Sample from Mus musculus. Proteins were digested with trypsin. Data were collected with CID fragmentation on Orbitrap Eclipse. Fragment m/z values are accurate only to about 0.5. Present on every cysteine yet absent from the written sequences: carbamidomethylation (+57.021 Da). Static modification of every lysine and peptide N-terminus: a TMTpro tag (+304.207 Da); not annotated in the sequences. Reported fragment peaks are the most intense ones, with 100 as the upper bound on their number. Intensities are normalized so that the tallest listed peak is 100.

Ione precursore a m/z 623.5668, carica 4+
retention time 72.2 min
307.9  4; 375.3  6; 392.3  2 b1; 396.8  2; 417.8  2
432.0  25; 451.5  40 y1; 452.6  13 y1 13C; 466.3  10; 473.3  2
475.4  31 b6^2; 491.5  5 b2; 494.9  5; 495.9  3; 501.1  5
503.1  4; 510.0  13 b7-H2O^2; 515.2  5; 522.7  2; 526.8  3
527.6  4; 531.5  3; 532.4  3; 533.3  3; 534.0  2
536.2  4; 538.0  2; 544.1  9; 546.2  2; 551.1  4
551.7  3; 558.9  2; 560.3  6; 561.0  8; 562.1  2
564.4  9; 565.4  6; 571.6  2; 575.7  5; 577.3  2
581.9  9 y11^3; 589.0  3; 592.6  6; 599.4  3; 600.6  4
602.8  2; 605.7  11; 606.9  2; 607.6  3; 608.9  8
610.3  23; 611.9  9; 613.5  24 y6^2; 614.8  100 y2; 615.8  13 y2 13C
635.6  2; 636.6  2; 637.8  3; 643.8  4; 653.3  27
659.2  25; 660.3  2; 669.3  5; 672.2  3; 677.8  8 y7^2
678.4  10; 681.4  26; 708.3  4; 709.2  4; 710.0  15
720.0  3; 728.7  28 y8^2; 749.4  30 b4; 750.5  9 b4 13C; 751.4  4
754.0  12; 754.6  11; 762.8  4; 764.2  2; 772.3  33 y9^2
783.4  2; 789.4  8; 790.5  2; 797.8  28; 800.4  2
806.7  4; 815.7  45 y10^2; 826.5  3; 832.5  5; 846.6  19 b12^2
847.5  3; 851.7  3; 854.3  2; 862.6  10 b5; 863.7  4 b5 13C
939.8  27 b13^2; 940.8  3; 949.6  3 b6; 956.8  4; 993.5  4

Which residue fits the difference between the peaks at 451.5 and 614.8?
Subtraction gives 163.3, which matches the residue mass of tyrosine (Y) (163.1).

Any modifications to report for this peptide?
The answer is no.

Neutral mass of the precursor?
Using (m/z − 1.00728) × 4, the mass is 2490.238 Da.

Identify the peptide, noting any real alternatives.
SVEELSSTECHQWYK (prob. 99%)